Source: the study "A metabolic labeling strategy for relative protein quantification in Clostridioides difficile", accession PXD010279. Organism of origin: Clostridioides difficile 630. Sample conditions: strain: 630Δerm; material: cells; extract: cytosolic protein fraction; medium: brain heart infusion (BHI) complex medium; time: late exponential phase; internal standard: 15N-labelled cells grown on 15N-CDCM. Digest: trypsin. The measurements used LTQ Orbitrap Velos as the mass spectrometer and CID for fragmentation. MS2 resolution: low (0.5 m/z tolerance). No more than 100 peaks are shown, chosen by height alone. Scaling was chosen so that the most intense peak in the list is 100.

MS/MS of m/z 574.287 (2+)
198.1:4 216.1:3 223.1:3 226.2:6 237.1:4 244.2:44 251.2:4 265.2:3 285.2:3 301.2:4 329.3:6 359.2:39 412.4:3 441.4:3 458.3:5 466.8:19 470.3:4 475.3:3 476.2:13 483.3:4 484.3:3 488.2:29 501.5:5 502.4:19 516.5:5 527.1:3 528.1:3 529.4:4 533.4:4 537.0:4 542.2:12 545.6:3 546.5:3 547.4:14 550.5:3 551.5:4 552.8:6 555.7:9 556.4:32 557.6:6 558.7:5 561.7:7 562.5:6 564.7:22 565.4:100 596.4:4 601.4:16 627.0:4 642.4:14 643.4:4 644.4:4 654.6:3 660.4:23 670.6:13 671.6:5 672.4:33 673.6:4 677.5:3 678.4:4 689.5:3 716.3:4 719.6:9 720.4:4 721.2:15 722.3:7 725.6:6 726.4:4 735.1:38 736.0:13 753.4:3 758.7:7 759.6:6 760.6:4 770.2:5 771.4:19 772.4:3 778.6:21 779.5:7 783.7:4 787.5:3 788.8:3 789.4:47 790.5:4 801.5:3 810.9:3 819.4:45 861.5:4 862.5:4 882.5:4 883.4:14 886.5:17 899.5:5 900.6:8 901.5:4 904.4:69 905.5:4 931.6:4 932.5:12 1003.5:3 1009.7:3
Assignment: GSALM[Oxidation]ALEDPK - confident
PTMs: oxidation on M5
Chemical formula: C48H82N12O18S
Theoretical neutral mass: 1146.5591 Da
Backbone bonds with an ion: 8 of 10
Observed mass: 1146.559 Da
Residues the ladder does not order: G1-S2, P10-K11
Matched peaks:
mz,ion
244.2,y(2)
359.2,y(3)
488.2,y(4)
601.4,y(5)
672.4,y(6)
819.4,y(7)
932.5,y(8)
466.8,y(8)(2+)
1003.5,y(9)
502.4,y(9)(2+)
216.1,b(3)
329.3,b(4)
476.2,b(5)
547.4,b(6)
660.4,b(7)
789.4,b(8)
904.4,b(9)
226.2,y(2)-H2O
470.3,y(4)-H2O
801.5,y(7)-H2O
198.1,b(3)-H2O
458.3,b(5)-H2O
642.4,b(7)-H2O
771.4,b(8)-H2O
886.5,b(9)-H2O
565.4,prec-H2O(2+)
643.4,b(7)-H2O M+1
673.6,y(6) M+1
772.4,b(8)-H2O M+1
790.5,b(8) M+1
905.5,b(9) M+1